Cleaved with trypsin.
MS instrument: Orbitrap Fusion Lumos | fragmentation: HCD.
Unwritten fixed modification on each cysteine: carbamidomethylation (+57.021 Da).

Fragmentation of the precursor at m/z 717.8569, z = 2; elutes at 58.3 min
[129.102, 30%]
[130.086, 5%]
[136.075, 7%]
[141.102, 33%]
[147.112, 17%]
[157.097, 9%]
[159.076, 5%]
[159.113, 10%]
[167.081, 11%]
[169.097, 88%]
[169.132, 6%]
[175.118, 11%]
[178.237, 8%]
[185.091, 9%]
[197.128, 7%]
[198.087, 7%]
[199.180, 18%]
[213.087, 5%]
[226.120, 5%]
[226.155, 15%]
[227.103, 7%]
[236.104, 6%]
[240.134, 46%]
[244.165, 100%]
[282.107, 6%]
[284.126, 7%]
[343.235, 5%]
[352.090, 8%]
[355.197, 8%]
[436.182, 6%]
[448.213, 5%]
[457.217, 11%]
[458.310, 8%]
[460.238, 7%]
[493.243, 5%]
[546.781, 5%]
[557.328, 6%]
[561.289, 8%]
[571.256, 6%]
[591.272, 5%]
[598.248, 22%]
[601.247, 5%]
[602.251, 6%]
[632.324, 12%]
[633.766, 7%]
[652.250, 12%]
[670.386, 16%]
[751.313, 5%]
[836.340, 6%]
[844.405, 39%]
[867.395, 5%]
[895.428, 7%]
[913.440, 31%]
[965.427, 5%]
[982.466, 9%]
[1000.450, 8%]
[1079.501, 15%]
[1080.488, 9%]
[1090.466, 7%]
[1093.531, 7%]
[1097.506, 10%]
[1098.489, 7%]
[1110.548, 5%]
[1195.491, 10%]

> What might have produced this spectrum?
1. LLQS(ph)PCVDVVPK (confident, 99%)

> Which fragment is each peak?
147.112 y1 +K; 244.165 y2 +P; 343.235 y3 +V; 557.328 y5 +DV; 1080.488 y9; 129.102 y1-H2O; 130.086 y1-NH3; 226.155 y2-H2O; 1110.548 y10-H3PO4; 602.251 b5-NH3; 895.428 b8-H3PO4; 199.180 a2; 571.256 internal-PCVDV

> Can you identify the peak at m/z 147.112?
m/z 147.112 corresponds to y1, i.e. the last residue (K), charge 1+.

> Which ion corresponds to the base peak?
m/z: 244.165 | Ion: y2 | Description: the last 2 residues (PK), charge 1+

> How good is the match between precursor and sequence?
Referenced to the computed m/z of 717.8568, the error is +0.2 ppm.

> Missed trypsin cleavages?
No missed sites.